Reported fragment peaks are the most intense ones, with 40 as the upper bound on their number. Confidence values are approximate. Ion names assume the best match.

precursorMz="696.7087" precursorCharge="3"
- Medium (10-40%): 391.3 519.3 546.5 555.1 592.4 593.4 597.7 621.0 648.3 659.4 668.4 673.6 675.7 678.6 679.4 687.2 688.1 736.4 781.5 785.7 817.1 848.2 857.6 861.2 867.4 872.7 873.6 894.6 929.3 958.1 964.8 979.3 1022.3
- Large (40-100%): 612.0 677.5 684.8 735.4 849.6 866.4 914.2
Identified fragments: 519.3 is y4; 648.3 is y5 +E; 735.4 is y6 +S; 866.4 is y7 +M; 597.7 is y10²⁺ +SQL; 668.4 is b6; 781.5 is b7 +L; 894.6 is b8 +L; 612.0 is b11²⁺ +SQL; 677.5 is b12²⁺ +M; 785.7 is b14²⁺ +SE; 849.6 is b15²⁺ +Q; 914.2 is b16²⁺ +E; 546.5 is b10-H2O²⁺; 391.3 is y3 or b7²⁺; 736.4 is y6 isotope; 867.4 is y7 isotope
What it could be:
1. RVELLGLLSQLMSEQESR - 99%
Mods: none
Chemical formula: C88H154N26O30S
Monoisotopic mass: 2087.1045 Da
Error: -0.1 ppm
Explained intensity: 56%
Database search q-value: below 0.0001
Residues whose order the peaks leave open: R1-G6, S9-L11, S17-R18

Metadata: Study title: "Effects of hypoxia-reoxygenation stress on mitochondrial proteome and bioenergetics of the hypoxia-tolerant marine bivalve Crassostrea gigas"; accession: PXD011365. The sample was prepared from Magallana gigas. Recorded for this sample: material: gill mitochondria; extract: phosphoprotein-enriched mitochondrial proteins. Proteolytic enzyme: trypsin. Fragment masses are of low resolution, good to about 0.5 m/z.